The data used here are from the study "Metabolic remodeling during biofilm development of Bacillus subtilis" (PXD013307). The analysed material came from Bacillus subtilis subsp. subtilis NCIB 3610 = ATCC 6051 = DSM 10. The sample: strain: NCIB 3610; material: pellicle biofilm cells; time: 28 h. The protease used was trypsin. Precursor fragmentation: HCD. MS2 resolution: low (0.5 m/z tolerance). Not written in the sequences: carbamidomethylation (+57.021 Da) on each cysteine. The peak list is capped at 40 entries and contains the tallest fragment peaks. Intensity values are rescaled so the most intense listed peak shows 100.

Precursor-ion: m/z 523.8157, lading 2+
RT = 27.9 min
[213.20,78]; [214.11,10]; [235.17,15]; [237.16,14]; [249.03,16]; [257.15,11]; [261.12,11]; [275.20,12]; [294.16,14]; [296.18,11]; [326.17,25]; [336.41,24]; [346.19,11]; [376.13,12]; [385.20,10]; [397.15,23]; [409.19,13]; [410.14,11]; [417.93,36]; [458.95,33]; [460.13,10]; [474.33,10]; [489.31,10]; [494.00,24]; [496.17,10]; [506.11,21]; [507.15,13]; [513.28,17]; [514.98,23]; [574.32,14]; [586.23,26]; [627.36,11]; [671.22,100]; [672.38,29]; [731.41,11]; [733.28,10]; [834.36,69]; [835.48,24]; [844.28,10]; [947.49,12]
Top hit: VLYPDIAKK (firm)
Modified residues: none
Chemical formula: C50H83N11O13
Mass error: -0.3 ppm
Explained intensity: 60%
Bond coverage: 7 of 8
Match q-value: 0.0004
Taxon: Bacillus subtilis
Residues whose order the peaks leave open: none
Assigned peaks: y2 +KK = 275.20, y3 +A = 346.19, y4 +I = 458.95, y5 +D = 574.32, y6 +P = 671.22, y6²⁺ = 336.41, y7 +Y = 834.36, y7²⁺ = 417.93, y8 +L = 947.49, y8²⁺ = 474.33, b2 +VL = 213.20, b3 +Y = 376.13, y2-H2O = 257.15, precursor-H2O²⁺ = 514.98, y4 isotope = 460.13, y6 isotope = 672.38, y7 isotope = 835.48